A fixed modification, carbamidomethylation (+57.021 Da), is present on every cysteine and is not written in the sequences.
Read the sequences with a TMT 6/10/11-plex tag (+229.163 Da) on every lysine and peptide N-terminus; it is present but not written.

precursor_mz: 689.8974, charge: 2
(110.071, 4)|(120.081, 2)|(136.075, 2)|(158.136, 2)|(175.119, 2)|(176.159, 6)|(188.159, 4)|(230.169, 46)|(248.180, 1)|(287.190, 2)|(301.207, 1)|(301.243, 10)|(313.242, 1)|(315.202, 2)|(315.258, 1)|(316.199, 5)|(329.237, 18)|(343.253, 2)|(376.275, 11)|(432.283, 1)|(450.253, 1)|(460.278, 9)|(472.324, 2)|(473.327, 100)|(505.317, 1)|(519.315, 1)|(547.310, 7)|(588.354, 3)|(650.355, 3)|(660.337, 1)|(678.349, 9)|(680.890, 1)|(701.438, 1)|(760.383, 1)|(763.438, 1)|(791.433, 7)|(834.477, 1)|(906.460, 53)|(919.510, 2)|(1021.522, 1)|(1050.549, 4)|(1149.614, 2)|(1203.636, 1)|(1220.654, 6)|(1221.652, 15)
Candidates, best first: {"VMSMLDPK": 0.99}
Modified residues: only the fixed ones | Molecular formula: C55[13C]8H109N11[15N]2O16S2 | Calculated monoisotopic mass: 1377.7766 Da | Error: +2.7 ppm | Intensity explained: 80% | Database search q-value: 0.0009 | Protein: DUF885 domain-containing protein (NEMVEDRAFT_v1g208975, A7S9S9) | Protein positions: 384-391 | Organism: Nematostella vectensis | Measured neutral mass: 1377.780 Da | Order not fixed by the main ion series: none
Assignments:
y1 +K	376.275
y2 +P	473.327
y3 +D	588.354
y4 +L	701.438
y6 +SM	919.510
y7 +M	1050.549
b1 +V	329.237
b2 +M	460.278
b3 +S	547.310
b4 +M	678.349
b5 +L	791.433
b6 +D	906.460
b4-H2O	660.337
a1	301.243
a2	432.283
a3	519.315
a4	650.355
a5	763.438
precursor-H2O++	680.890
tag ion	230.169

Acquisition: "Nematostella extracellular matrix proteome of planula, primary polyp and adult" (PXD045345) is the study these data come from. Biological source: Nematostella vectensis. Sample details: material: decellularized mesoglea (extracellular matrix). Protease used: trypsin. Measurements were performed with Q Exactive as the instrument.